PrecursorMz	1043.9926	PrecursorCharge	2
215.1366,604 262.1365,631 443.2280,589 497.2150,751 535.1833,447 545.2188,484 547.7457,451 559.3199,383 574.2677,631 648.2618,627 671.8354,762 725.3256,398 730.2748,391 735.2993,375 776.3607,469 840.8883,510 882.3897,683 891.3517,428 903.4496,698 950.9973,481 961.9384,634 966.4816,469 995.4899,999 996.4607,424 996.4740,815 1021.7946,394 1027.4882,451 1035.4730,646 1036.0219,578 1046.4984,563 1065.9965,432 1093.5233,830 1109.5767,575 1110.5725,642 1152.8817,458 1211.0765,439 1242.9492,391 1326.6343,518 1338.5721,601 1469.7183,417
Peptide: LTSC(cam)ADISMIIDNDSIYR
ID confidence: 90%
PTMs: carbamidomethylation on C4; Elemental formula: C87H143N23O32S2; Theoretical neutral mass: 2085.9711 Da; Precursor mass error: -0.2 ppm; Explained intensity: 18%; Backbone bonds with an ion: 5 of 17; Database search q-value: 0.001; Protein: Tubulin-like protein CetZ (NEF87_004370, A0ABY6HX27); Position in protein: 190-207; Organism: Candidatus Lokiarchaeum
Annotation: 882.3897 [y7] | 995.4899 [y8 +I] | 1326.6343 [y11 +SMI] | 215.1366 [b2 +LT] | 648.2618 [b6] | 1035.4730 [precursor-NH3²⁺]

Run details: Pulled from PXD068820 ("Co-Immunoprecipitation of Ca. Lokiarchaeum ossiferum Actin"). The material is from Candidatus Lokiarchaeum ossiferum. Recorded for this sample: material: formaldehyde-crosslinked cell lysate; treatment: IgG beads (control); extract: immunoprecipitation, on-bead digest. Proteins were digested with trypsin. Spectra were acquired on timsTOF HT.